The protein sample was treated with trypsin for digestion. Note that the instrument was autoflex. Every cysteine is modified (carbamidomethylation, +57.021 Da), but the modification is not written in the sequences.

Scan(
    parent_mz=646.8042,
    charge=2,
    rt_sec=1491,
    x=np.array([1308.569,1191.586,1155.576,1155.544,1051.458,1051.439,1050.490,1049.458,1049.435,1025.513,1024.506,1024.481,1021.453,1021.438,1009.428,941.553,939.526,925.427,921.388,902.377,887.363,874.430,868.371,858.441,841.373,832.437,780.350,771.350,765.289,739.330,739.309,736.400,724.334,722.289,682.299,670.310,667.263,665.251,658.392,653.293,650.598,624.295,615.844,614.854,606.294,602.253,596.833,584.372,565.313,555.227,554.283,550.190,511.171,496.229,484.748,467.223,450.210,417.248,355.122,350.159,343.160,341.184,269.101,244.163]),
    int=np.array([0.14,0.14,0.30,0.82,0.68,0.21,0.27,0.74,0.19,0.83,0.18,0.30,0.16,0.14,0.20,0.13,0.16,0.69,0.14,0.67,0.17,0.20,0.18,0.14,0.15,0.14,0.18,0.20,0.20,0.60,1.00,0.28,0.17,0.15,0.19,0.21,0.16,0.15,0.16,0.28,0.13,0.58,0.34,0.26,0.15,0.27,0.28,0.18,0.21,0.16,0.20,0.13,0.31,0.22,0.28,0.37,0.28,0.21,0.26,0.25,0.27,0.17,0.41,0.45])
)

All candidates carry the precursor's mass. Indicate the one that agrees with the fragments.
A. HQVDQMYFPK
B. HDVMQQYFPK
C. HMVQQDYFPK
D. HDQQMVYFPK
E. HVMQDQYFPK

C. For the b and y ions, the match counts are 5 for A, 5 for B, 9 for C, 5 for D and 7 for E.

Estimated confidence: confident, 99%
Annotation: y2 = 244.163, y7 = 925.427, y8 = 1024.506, y9 = 1155.544, b2 = 269.101, b4 = 496.229, b5 = 624.295, b6 = 739.330, b7 = 902.377, b8 = 1049.458, y6-NH3 = 780.350, b3-H2O = 350.159, b6-NH3 = 722.289, a8 = 1021.453